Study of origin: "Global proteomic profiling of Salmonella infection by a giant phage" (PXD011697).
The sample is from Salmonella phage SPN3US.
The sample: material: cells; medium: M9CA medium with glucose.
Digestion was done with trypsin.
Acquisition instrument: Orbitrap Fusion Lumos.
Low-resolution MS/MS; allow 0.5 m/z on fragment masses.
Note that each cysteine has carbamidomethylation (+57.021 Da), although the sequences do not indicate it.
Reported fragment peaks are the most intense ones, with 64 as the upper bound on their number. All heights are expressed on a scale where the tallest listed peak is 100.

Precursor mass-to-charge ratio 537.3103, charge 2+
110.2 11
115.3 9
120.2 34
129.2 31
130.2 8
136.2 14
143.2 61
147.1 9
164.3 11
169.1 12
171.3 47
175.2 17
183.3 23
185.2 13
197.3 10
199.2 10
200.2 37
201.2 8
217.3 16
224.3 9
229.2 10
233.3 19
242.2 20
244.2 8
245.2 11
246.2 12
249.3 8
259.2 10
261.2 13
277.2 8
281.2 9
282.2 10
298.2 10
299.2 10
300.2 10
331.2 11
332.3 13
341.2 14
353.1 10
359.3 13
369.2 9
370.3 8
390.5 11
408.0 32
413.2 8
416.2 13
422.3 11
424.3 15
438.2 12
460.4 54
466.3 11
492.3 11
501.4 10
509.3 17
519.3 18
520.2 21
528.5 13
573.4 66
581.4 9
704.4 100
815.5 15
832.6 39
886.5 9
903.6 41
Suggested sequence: GLAQMITLAR
P(correct): 0.99
Modifications: none; Molecular formula: C46H84N14O13S; Theoretical neutral mass: 1072.6063 Da; Matched intensity: 46%; Cleavages seen: 8 of 9; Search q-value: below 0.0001; Measured neutral mass: 1072.606 Da
Annotated peaks:
y1	175.2
y2	246.2
y3	359.3
y4	460.4
y5	573.4
y6	704.4
y7	832.6
y8	903.6
b2	171.3
b3	242.2
b4	370.3
b5	501.4
y2-17	229.2
y7-17	815.5
y8-17	886.5
a2	143.2
precursor-18^2	528.5